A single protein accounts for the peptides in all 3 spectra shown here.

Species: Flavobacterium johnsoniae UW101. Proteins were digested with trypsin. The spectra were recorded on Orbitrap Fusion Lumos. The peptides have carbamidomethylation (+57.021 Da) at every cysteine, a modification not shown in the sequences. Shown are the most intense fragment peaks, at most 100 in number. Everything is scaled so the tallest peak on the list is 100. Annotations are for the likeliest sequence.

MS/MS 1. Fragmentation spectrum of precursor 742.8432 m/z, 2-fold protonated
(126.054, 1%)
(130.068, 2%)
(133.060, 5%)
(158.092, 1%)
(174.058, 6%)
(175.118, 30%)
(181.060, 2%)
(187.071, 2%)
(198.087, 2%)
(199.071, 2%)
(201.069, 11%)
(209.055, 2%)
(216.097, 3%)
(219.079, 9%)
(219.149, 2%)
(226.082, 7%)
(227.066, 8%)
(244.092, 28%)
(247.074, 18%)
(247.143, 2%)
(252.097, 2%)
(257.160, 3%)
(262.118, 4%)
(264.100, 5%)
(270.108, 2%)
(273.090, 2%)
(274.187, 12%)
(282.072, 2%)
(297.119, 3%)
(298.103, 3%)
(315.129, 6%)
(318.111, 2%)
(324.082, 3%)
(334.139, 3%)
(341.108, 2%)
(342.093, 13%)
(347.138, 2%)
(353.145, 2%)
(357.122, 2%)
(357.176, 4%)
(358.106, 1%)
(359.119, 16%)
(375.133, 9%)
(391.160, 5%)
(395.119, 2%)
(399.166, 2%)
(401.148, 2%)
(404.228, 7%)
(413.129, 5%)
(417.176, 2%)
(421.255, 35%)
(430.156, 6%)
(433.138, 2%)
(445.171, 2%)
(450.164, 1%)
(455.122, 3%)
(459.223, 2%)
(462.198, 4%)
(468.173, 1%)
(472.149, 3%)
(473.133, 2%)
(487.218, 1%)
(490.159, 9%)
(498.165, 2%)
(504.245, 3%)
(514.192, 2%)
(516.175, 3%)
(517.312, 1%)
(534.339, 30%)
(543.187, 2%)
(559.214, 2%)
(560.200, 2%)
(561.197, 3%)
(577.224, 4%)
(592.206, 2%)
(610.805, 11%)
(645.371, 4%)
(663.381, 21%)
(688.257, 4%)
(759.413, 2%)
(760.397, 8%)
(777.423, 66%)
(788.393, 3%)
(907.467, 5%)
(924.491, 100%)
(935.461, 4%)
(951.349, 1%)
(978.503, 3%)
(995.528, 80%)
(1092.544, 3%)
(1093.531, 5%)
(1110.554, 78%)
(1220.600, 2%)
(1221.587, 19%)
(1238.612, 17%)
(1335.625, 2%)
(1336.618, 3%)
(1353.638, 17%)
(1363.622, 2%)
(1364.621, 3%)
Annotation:
ion	m/z
y1 +R	175.118
y2 +V	274.187
y3 +F	421.255
y4 +I	534.339
y5 +E	663.381
y6 +N	777.423
y7 +F	924.491
y8 +A	995.528
y9 +D	1110.554
y10 +Q	1238.612
y11 +D	1353.638
b2 +MD	247.074
b3 +Q	375.133
b4 +D	490.159
b5 +A	561.197
b8 +FNE	951.349
y1-17	158.092
y2-17	257.160
y3-17	404.228
y4-17	517.312
y5-18	645.371
y6-18	759.413
y6-17	760.397
y7-17	907.467
y8-17	978.503
y9-18	1092.544
y9-17	1093.531
y10-18	1220.600
y10-17	1221.587
y10-18^2+	610.805
y11-18	1335.625
y11-17	1336.618
b3-18	357.122
b3-17	358.106
b4-18	472.149
b4-17	473.133
b5-18	543.187
a2	219.079
a3	347.138
DA internal	187.071
DQ-28 internal	216.097
FV-28 internal	219.149
DQ internal	244.092
FV internal	247.143
FN internal	262.118
QDA internal	315.129
DAF internal	334.139
NEI internal	357.176
DQD internal	359.119
FNE internal	391.160
DQDA internal	430.156
QDAF internal	462.198
FNEI internal	504.245
First choice: MDQDAFNEIFVR
Reliability: confident, 99%
Next best: none in contention

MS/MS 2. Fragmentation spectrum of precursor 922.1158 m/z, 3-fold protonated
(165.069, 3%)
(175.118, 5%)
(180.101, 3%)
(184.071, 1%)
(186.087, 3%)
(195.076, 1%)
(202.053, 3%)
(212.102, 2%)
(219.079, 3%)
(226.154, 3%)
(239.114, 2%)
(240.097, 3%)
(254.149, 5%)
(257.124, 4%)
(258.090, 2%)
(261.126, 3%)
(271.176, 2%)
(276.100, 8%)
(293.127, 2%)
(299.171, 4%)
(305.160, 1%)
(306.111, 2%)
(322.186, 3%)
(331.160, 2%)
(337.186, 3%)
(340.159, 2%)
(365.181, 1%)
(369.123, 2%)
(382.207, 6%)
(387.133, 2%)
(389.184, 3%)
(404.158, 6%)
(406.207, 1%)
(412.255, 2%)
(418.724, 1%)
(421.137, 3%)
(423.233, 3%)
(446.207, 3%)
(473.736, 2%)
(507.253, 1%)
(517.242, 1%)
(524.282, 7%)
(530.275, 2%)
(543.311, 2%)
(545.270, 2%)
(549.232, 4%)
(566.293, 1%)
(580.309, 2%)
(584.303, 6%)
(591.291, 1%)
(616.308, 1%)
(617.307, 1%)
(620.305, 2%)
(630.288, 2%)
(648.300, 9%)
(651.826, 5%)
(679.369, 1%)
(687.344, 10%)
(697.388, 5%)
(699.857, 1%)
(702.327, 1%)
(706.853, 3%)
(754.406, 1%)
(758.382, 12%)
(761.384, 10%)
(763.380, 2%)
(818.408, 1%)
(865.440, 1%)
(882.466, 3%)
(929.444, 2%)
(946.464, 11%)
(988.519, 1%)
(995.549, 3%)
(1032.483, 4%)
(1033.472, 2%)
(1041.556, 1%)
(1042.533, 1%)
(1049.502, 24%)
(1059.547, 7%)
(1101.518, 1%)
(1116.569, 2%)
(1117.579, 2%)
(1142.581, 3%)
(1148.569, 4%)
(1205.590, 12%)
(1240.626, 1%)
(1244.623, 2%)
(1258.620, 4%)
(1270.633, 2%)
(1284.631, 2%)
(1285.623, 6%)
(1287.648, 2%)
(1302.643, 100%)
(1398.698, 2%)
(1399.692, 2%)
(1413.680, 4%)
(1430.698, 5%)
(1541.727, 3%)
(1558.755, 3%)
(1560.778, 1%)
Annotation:
ion	m/z
y1 +R	175.118
y2 +F	322.186
y3 +T	423.233
y4 +T	524.282
y5 +Y	687.344
y6 +A	758.382
y8 +QY	1049.502
y9 +V	1148.569
y10 +G	1205.590
y11 +P	1302.643
y11^2+	651.826
y12 +Q	1430.698
y13 +Q	1558.755
b2 +AM[Oxidation]	219.079
b3 +S	306.111
b4 +D	421.137
b5 +K	549.232
b6 +V	648.300
b7 +I	761.384
b8 +G	818.408
b9 +Q	946.464
b9^2+	473.736
b10 +I	1059.547
b10^2+	530.275
y2-17	305.160
y3-17	406.207
y4-17	507.253
y8-17	1032.483
y11-18	1284.631
y11-17	1285.623
y12-17	1413.680
y12-18^2+	706.853
b6-64	584.303
b6-18	630.288
b7-64	697.388
b8-64	754.406
b9-64	882.466
b9-17	929.444
b10-64	995.549
b11-64	1142.581
b13-64	1398.698
b14-18	1541.727
a6	620.305
GQ internal	186.087
PGV internal	254.149
QQ internal	257.124
IM[Oxidation] internal	261.126
M[Oxidation]Q internal	276.100
IGQ internal	299.171
SDK internal	331.160
QPGV internal	382.207
QIM[Oxidation] internal	389.184
M[Oxidation]QQ internal	404.158
IGQI internal	412.255
GQIM[Oxidation] internal	446.207
QIM[Oxidation]Q internal	517.242
PGVQY internal	545.270
PGVQYA internal	616.308
b13-64 isotope	1399.692
First choice: AM[Oxidation]SDKVIGQIM[Oxidation]QQPGVQYAYTTFR
Reliability: confident, 99%
Next best: none in contention

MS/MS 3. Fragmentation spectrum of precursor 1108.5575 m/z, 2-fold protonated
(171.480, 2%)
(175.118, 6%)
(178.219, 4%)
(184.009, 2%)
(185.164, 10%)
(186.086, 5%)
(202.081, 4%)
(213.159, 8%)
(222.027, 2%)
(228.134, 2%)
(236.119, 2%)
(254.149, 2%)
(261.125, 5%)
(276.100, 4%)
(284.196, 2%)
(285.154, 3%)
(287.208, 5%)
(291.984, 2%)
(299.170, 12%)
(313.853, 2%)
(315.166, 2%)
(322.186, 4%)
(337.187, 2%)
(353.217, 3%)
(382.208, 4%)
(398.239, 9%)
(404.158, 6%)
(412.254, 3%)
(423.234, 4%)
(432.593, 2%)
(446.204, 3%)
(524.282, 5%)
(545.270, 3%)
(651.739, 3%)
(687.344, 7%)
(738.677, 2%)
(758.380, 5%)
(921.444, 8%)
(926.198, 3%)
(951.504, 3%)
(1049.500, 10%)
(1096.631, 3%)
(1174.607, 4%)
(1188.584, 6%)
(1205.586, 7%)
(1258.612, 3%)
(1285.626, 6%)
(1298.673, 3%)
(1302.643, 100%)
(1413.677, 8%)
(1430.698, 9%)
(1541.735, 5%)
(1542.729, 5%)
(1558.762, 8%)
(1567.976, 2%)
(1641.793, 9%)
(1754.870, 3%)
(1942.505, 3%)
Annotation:
ion	m/z
y1 +R	175.118
y2 +F	322.186
y3 +T	423.234
y4 +T	524.282
y5 +Y	687.344
y6 +A	758.380
y7 +Y	921.444
y8 +Q	1049.500
y10 +GV	1205.586
y11 +P	1302.643
y12 +Q	1430.698
y13 +Q	1558.762
b2 +VI	213.159
b4 +GQ	398.239
y11-17	1285.626
y12-17	1413.677
y13-17	1541.735
y14-64	1641.793
y15-64	1754.870
a2	185.164
GQ internal	186.086
VQ internal	228.134
PGV internal	254.149
IM[Oxidation] internal	261.125
M[Oxidation]Q internal	276.100
GVQ internal	285.154
IGQ internal	299.170
QPGV internal	382.208
M[Oxidation]QQ internal	404.158
IGQI internal	412.254
GQIM[Oxidation] internal	446.204
PGVQY internal	545.270
y13-17 isotope	1542.729
First choice: VIGQIM[Oxidation]QQPGVQYAYTTFR
Reliability: confident, 99%
Next best: none in contention

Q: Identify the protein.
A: Transporter, hydrophobe/amphiphile efflux-1 (HAE1) family (Fjoh_3227, A5FEW6).

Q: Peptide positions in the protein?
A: AMSDKVIGQIMQQPGVQYAYTTFR (701-724), VIGQIMQQPGVQYAYTTFR (706-724), MDQDAFNEIFVR (784-795).

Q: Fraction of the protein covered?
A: Of the 1050 residues in the protein, the peptides cover 36, or 3%.